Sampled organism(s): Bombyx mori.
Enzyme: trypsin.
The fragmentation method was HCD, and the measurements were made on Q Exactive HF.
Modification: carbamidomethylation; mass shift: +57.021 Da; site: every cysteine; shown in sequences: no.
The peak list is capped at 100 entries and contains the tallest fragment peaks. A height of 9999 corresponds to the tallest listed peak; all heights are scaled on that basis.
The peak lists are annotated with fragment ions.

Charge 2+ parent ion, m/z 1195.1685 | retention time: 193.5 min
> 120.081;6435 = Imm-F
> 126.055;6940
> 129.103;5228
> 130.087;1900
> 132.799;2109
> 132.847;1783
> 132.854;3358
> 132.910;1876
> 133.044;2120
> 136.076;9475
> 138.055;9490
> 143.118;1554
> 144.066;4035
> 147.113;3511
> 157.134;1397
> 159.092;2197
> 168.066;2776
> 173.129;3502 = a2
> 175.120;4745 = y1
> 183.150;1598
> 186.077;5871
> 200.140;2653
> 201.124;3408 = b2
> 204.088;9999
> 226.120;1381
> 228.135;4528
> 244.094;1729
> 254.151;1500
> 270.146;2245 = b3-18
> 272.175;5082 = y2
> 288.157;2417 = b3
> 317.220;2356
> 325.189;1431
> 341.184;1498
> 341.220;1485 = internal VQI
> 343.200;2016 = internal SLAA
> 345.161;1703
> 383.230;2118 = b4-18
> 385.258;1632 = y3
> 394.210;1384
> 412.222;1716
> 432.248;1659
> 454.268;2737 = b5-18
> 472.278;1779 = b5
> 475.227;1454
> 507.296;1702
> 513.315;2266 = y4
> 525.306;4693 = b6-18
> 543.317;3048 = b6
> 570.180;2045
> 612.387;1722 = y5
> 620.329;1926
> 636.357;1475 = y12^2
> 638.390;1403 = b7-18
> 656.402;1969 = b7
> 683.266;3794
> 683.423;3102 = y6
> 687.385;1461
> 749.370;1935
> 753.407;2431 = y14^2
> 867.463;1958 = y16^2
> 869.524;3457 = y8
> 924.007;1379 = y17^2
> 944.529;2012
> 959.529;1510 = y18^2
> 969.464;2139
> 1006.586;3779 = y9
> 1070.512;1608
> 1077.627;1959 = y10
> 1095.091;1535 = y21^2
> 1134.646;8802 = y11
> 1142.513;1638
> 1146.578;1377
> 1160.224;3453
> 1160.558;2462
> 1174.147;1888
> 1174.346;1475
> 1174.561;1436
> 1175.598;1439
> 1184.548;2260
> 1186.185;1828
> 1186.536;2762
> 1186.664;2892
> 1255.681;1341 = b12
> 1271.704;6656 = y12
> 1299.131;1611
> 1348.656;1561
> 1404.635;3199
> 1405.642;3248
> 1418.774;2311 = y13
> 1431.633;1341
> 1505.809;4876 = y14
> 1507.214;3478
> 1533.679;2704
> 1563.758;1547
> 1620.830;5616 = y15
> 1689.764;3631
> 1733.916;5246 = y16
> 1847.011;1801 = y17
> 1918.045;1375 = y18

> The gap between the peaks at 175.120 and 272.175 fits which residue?
Gap of 97.055 observed, consistent with residue mass 97.053 for proline (P).

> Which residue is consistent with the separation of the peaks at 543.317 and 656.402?
The residue mass of leucine or isoleucine (L/I) is 113.084, which matches the gap of 113.085.

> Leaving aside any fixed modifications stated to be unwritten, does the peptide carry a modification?
No.

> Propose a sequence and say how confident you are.
SISLAAILDSFHGAHSVAVQIPR
Probability correct: 0.99

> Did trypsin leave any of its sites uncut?
None were missed.

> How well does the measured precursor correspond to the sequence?
Computed m/z 1195.1530, giving +13.0 ppm error.